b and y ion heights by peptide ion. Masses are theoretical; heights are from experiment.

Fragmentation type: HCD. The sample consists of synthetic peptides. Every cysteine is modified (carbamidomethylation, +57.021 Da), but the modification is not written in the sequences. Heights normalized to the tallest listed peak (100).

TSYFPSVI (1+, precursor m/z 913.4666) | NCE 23
231.170	2	y2
352.150	11	b3
415.255	100	y4
499.219	10	b4
562.324	16	y5
596.271	3	b5
683.304	4	b6
725.387	3	y6
782.372	22	b7

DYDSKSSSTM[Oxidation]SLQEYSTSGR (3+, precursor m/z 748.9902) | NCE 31
175.119	3	y1
232.140	3	y2
279.098	22	b2
319.172	12	y3
394.124	12	b3
420.220	23	y4
464.212	3	y8^2
481.157	3	b4
507.252	47	y5
603.235	7	b11^2
609.251	3	b5
659.777	2	b12^2
670.315	70	y6
696.284	3	b6
783.316	7	b7
788.328	6	b14^2
799.358	69	y7
870.348	5	b8
927.417	100	y8
971.395	6	b9
983.937	8	y18^2
1040.501	13	y9
1118.431	2	b10
1127.533	13	y10
1205.463	8	b11
1318.547	3	b12

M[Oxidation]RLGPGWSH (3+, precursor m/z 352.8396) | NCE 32
152.576	2	b2^2
156.077	100	y1
209.118	1	b3^2
237.628	1	b4^2
243.109	38	y2
292.135	11	y5^2
304.144	11	b2
417.228	3	b3
429.188	7	y3
455.238	1	y8^2
474.249	40	b4
486.210	29	y4
583.262	3	y5
628.324	1	b6
640.284	1	y6

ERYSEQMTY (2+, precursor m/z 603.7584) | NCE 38
182.081	63	y1
283.129	42	y2
286.151	10	b2
333.148	2	b5^2
397.177	3	b6^2
414.169	3	y3
449.214	4	b3
462.698	1	b7^2
513.221	1	b8^2
536.246	13	b4
665.289	71	b5
758.303	2	y6
793.348	100	b6
924.388	26	b7
1025.436	6	b8

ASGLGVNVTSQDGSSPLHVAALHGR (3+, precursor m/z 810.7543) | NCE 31
159.076	8	b2
175.119	28	y1
216.098	23	b3
232.140	16	y2
329.182	15	b4
369.199	21	y3
386.203	18	b5
430.746	10	y8^2
482.283	17	y4
485.272	8	b6
535.815	14	y10^2
553.320	15	y5
579.331	9	y11^2
599.315	8	b7
624.358	37	y6
651.357	33	y13^2
708.871	17	y14^2
723.426	26	y7
772.900	13	y15^2
816.416	43	y16^2
866.940	100	y17^2
916.474	49	y18^2
973.496	65	y19^2
974.990	11	b21^2
1023.030	17	y20^2
1051.541	48	y21^2
1070.622	19	y10
1128.572	10	b24^2
1301.707	14	y13

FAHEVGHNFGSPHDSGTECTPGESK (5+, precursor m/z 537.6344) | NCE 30
147.113	8	y1
219.113	5	b2
234.145	17	y2
259.134	31	y5^2
356.172	8	b3
363.187	2	y3
389.685	9	b7^2
420.209	18	y4
446.707	13	b8^2
473.218	5	b13^3
485.214	5	b4
517.262	100	y5
520.241	20	b9^2
540.571	3	b15^3
548.752	3	b10^2
559.578	11	b16^3
592.268	4	b11^2
593.261	16	b17^3
618.309	12	y6
636.267	20	y18^3
636.275	20	b18^3
641.304	5	b6
709.323	3	b13^2
766.837	3	b14^2
778.363	6	b7
953.909	5	b18^2

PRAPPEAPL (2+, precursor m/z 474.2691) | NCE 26
132.102	1	y1
211.629	1	b4^2
229.155	93	y2
254.161	2	b2
260.156	1	b5^2
300.192	7	y3
324.677	3	b6^2
325.198	2	b3
360.195	8	b7^2
408.722	7	b8^2
422.251	1	b4
519.304	1	b5
526.287	1	y5
623.340	1	y6
648.346	25	b6
694.377	1	y7
719.383	100	b7
850.478	1	y8

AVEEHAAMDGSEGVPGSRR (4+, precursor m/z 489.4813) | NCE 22
171.113	15	b2
286.667	2	y5^2
354.669	2	b7^2
364.712	6	y7^2
429.233	6	y8^2
472.749	3	y9^2
501.260	10	y10^2
509.576	7	y15^3
552.590	3	y16^3
558.773	17	y11^2
595.604	100	y17^3
624.294	12	y12^2
628.627	17	y18^3
659.812	7	y13^2
695.331	4	y14^2
708.331	7	b7
1883.866	2	y18

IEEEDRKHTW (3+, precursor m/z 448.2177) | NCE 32
205.097	44	y1
243.134	19	b2
306.145	60	y2
364.204	11	y5^2
421.717	7	y6^2
443.204	19	y3
486.238	12	y7^2
550.760	49	y8^2
615.281	100	y9^2
727.400	7	y5
971.469	14	y7

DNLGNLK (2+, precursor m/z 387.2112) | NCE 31
147.113	32	y1
216.134	1	y4^2
230.077	49	b2
260.197	26	y2
272.676	1	y5^2
343.161	1	b3
374.240	18	y3
431.261	100	y4
544.345	41	y5
658.388	1	y6

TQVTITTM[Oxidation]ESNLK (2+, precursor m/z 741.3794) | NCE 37
147.113	5	y1
230.114	100	b2
260.197	4	y2
329.182	11	b3
374.240	6	y3
430.230	5	b4
461.272	14	y4
590.314	9	y5
737.350	4	y6
838.398	7	y7
939.445	19	y8
1052.529	6	y9
1153.577	10	y10
1252.645	5	y11

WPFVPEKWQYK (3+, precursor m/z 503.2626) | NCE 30
147.113	6	y1
284.139	2	b2
310.176	9	y2
312.661	1	y4^2
376.708	3	y5^2
431.208	3	b3
438.235	5	y3
441.229	15	y6^2
489.756	73	y7^2
530.276	3	b4
539.290	30	y8^2
612.824	7	y9^2
624.314	19	y4
661.351	71	y10^2
681.338	1	b10^2
752.409	13	y5
756.372	1	b6
881.452	7	y6
884.466	1	b7
978.504	100	y7
1077.573	14	y8
1224.641	3	y9

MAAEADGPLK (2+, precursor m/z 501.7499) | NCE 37
147.113	25	y1
203.085	61	b2
260.197	9	y2
274.122	17	b3
357.250	34	y3
414.271	100	y4
529.298	26	y5
600.335	49	y6
729.378	20	y7
800.415	53	y8
871.452	31	y9